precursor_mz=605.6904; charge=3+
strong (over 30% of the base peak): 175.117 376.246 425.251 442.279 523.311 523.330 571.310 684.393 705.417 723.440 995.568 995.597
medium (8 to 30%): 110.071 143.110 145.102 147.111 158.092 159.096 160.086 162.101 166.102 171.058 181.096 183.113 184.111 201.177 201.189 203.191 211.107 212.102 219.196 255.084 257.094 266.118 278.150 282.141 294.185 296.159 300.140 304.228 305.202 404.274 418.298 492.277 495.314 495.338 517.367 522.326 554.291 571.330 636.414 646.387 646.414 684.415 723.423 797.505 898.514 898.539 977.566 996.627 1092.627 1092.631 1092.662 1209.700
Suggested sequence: [+304.2054]-AFLSPPTLLEGPLR
Probability correct: 0.99
Runners-up: none close
Elemental formula: C78[13C]7H139N20[15N]O22; Error: -6.3 ppm; Explained intensity: 49%; Backbone bonds with an ion: 10 of 13; From protein: Melanoma inhibitory activity protein 2 (Mia2, Q91ZV0); Neutral mass: 1814.049 Da
Ion assignments: y1-NH3 at 158.09; y1 at 175.12; PPT-H2O internal at 278.15; SPP internal at 282.14; PPT internal at 296.16; b1 at 376.25; y4-NH3 at 425.25; y4 at 442.28; a2 at 495.31; PPTLL internal at 522.33; b2 at 523.31; y5-NH3 at 554.29; y5 at 571.31; b3 at 636.41; y6 at 684.39; b4-H2O at 705.42; b4 at 723.44; y8 at 898.54; y9-H2O at 977.57; y9 at 995.60; y10 at 1092.63

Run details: Source organism: Mus musculus. Sample conditions: material: cultured fibroblast cells; time: 24 h treatment; medium: DMEM with 10% fetal bovine serum; mixed in run: normal NIH-3T3 and Ras-transformed NIH-3T3 cells treated with vehicle (DMSO), geldanamycin, PU-H71 or pochoxime A. The peptides come from proteins digested with trypsin. The instrument in this experiment was TripleTOF 5600.